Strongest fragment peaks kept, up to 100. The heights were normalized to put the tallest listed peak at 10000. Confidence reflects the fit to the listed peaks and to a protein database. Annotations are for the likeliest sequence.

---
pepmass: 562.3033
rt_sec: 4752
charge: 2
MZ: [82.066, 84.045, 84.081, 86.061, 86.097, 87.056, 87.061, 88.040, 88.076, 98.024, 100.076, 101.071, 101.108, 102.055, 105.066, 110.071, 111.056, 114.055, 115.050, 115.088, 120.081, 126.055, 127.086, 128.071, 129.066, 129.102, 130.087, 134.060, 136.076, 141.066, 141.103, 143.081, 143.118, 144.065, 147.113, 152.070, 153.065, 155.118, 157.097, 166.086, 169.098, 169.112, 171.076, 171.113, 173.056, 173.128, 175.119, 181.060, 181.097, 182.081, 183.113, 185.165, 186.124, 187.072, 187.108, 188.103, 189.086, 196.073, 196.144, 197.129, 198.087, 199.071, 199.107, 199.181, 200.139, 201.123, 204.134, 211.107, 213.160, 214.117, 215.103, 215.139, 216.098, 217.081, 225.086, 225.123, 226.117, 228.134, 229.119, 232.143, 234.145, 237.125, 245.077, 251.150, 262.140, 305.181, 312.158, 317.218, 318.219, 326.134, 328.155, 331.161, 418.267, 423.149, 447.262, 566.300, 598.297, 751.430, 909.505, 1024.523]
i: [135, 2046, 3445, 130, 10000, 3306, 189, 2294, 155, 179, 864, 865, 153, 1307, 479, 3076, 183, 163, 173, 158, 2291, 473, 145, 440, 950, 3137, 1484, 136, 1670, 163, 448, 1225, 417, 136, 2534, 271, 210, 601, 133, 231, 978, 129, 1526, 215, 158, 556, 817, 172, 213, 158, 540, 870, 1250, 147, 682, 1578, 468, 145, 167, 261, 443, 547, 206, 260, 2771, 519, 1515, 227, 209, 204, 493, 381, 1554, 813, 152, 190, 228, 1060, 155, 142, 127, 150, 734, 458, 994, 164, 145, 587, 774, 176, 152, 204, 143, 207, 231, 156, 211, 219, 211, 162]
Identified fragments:
147.113: y1
234.145: y2
305.181: y3
418.267: y4
751.430: y7
909.505: y9
1024.523: y10
215.103: b2
129.102: y1-H2O
130.087: y1-NH3
187.108: a2
447.262: internal-FSVL
84.081: Imm-K-NH3
86.097: Imm-L/I
88.040: Imm-D
101.108: Imm-K
120.081: Imm-F
Suggested sequence: VDGTFSVLASK (prob. 0.99)
Modified residues: none
Molecular formula: C50H82N12O17
Calculated monoisotopic mass: 1122.5921 Da
Bond coverage: 7 of 10
Protein: Alpha 2-HS glycoprotein (AHSG, H0ZJJ6)
Location: 118-128
Organism: Taeniopygia guttata
Neutral mass: 1122.592 Da
Residues the ladder does not order: G3-T4, F5-V7

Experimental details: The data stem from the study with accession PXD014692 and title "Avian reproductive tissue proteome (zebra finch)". Source organism: Taeniopygia guttata. Recorded for this sample: run type: fraction series; extract: RIPA buffer protein extract, SDS-PAGE in-gel tryptic digest. The sample was digested using trypsin. Setup: Q Exactive, HCD.